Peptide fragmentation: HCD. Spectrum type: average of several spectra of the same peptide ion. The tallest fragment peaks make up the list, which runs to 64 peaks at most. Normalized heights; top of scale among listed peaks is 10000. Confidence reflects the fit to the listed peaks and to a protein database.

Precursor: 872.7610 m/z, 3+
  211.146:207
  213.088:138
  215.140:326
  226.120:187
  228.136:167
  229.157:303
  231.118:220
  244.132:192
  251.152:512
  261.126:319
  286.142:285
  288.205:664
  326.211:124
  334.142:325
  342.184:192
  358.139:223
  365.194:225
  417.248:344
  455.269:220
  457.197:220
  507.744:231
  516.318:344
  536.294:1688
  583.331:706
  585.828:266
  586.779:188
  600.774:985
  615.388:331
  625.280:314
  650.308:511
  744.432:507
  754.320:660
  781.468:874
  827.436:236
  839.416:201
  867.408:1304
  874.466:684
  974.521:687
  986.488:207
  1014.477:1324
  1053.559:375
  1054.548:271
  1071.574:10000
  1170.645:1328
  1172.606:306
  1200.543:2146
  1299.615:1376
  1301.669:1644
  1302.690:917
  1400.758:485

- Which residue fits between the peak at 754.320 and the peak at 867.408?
  The step is 113.088; leucine or isoleucine (L/I) has residue mass 113.084 and matches it.

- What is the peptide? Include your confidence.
  #1 LHNMEELFGEVM[Oxidation]VPTEEVVEIR	very strong

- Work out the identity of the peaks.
  b2: 251.152
int. GEV: 286.142
y2: 288.205
int. FGE: 334.142
b3: 365.194
y3: 417.248
int. PTEE: 457.197
b8++: 507.744
y4: 516.318
y9++: 536.294
y10++: 585.828
b10++: 600.774
y5: 615.388
b5: 625.280
b11++: 650.308
y6: 744.432
b6: 754.320
a7: 839.416
b7: 867.408
y8: 974.521
a8: 986.488
b8: 1014.477
y9-H2O: 1053.559
y9-NH3: 1054.548
y9: 1071.574
y10: 1170.645
b10: 1200.543
b11: 1299.615

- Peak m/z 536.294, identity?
  The peak at m/z 536.294 belongs to y9++, i.e. the last 9 residues (PTEEVVEIR), charge 2+.

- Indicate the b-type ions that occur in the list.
  b2, b3, b5, b6, b7, b8, b10 and b11.